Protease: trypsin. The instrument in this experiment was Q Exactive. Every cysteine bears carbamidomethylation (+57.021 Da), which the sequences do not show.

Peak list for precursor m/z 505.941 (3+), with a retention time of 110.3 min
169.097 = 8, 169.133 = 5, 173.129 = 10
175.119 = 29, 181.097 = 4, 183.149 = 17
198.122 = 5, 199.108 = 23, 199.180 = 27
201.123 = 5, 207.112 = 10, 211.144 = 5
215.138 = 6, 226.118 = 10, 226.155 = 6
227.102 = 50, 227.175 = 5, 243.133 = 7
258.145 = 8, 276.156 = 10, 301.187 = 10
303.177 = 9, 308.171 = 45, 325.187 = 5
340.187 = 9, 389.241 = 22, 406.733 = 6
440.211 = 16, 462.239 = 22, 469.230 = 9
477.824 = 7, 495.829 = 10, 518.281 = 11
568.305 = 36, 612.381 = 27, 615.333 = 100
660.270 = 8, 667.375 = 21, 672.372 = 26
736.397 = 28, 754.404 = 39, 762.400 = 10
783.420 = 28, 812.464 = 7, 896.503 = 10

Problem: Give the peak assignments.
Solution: 615.333 y5 | 227.102 internal PE | 308.171 y5++ | 754.404 b7 | 568.305 b5 | 736.397 b7-H2O | 199.108 internal PE-CO | 389.241 y3 | 667.375 b6 | 440.211 internal PQVD | 518.281 y4 | 762.400 y6 | 276.156 y2 | 226.118 internal PQ | 340.187 internal PEI | 469.230 internal PEIE | 169.097 b3-NH3++ | 258.145 y2-H2O | 243.133 internal EI | 226.155 b2 | 215.138 internal EI-CO | 325.187 b6-H2O++ | 198.122 internal PQ-CO

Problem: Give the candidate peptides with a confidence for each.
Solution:
1. KPQVDVSFPEIEK (confident)

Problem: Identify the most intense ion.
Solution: Assignment for m/z 615.333: y5, i.e. the last 5 residues (PEIEK), charge 1+.

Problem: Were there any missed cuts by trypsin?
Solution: No.

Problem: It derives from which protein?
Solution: tRNA-2-methylthio-N(6)-dimethylallyladenosine synthase (miaB, Q51470), residues 123 to 135.